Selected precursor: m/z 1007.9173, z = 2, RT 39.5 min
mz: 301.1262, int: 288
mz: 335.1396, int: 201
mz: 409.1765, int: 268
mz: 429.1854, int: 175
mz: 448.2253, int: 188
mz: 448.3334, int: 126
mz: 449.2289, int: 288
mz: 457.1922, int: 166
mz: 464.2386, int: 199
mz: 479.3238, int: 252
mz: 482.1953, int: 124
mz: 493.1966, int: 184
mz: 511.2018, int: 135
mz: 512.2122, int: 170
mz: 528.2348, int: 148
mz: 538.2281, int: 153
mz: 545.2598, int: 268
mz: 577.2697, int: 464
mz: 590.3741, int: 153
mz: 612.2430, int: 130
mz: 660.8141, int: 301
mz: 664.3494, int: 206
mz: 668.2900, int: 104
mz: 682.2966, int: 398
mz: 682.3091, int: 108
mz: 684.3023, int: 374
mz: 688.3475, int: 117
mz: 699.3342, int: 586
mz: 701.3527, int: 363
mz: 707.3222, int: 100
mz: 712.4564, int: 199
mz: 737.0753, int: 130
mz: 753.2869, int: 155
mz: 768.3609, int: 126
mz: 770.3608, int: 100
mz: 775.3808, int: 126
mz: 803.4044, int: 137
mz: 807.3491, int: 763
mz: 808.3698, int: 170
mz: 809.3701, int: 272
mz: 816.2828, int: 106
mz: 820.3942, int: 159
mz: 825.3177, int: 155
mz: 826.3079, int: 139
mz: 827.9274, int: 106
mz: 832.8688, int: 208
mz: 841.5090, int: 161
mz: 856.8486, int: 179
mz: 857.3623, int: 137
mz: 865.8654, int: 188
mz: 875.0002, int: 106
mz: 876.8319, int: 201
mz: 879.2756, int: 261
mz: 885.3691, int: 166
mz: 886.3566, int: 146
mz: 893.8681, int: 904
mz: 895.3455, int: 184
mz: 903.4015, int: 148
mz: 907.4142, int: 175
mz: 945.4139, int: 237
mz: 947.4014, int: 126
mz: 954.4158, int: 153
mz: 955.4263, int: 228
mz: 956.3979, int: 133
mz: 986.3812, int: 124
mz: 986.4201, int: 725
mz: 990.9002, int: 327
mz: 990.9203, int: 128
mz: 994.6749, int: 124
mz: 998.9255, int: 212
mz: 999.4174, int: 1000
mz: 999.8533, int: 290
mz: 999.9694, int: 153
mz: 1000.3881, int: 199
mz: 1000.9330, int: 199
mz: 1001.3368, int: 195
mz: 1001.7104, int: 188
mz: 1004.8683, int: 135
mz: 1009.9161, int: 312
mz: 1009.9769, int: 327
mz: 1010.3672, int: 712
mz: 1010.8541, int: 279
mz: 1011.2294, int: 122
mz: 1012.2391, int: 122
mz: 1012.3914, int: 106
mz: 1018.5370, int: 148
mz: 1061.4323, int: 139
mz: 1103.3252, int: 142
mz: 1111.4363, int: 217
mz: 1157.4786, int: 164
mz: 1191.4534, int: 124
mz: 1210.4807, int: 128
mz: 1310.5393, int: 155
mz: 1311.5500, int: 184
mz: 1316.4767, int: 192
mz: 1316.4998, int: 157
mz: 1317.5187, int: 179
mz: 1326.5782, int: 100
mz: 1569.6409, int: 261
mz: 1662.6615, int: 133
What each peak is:
mz,ion
448.2253,y3 +IC[Carbamidomethyl]R
577.2697,y4 +E
954.4158,y7 +FTE
1316.4998,y10 +C[Carbamidomethyl]SD
893.8681,y15(2+)
528.2348,b6
699.3342,b7 +K[Carbamyl]
856.8486,y14-NH3(2+)
682.3091,b7-NH3
1191.4534,b11-NH3
998.9255,p-H2O(2+)
999.4174,p-NH3(2+)
Proposed peptides:
1) DLGGNAK[Carbamyl]C[Carbamidomethyl]SDFTEEIC[Carbamidomethyl]R	0.40
2) other	0.60

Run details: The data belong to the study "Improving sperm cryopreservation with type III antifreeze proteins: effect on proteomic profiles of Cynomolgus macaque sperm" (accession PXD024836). Experimental condition: organism: Macaca fascicularis; material: sperm. The peptides come from proteins digested with trypsin. Analysis was carried out on timsTOF Pro.